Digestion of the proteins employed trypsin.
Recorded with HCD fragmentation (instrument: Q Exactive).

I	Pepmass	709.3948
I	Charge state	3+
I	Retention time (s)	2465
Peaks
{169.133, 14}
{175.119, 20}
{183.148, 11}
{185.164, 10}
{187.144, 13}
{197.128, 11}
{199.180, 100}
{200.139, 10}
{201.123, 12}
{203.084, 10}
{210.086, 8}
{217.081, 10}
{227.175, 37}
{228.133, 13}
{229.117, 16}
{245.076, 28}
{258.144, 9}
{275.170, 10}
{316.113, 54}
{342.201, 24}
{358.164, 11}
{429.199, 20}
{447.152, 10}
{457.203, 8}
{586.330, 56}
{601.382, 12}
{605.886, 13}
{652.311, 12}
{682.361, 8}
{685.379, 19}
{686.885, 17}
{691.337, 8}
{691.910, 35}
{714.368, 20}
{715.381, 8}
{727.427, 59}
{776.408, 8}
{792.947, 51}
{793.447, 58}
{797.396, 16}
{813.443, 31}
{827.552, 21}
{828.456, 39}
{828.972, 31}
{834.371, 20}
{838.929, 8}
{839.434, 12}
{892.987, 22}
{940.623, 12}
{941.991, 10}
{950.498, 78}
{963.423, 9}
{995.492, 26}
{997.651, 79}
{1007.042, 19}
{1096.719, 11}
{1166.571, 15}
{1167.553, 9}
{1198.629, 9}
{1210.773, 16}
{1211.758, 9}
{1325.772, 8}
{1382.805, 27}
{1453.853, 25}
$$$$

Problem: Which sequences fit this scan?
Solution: ILDEAMAGDNVGLLLRGIQK, probability 99%

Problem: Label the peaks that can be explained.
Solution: y2 (275.170); y5 (601.382); y7 (827.552); y8 (940.623); y9 (997.651); y10 (1096.719); y11 (1210.773); y11^2 (605.886); y12 (1325.772); y13 (1382.805); y13^2 (691.910); y14 (1453.853); y14^2 (727.427); y15^2 (792.947); y16^2 (828.456); y17^2 (892.987); y18^2 (950.498); y19^2 (1007.042); b2 (227.175); b3 (342.201); y2-NH3 (258.144); y18-NH3^2 (941.991); a2 (199.180); internal-LD-CO (201.123); internal-AM (203.084); internal-DE-CO (217.081); internal-LD (229.117); internal-DE (245.076); internal-DEA (316.113); internal-LDEA (429.199); internal-DEAM (447.152); y15^2+i (793.447)

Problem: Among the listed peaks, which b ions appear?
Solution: b2 and b3.

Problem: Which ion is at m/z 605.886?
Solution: The peak at m/z 605.886 is the ion y11^2, which here means the last 11 residues (NVGLLLRGIQK), charge 2+.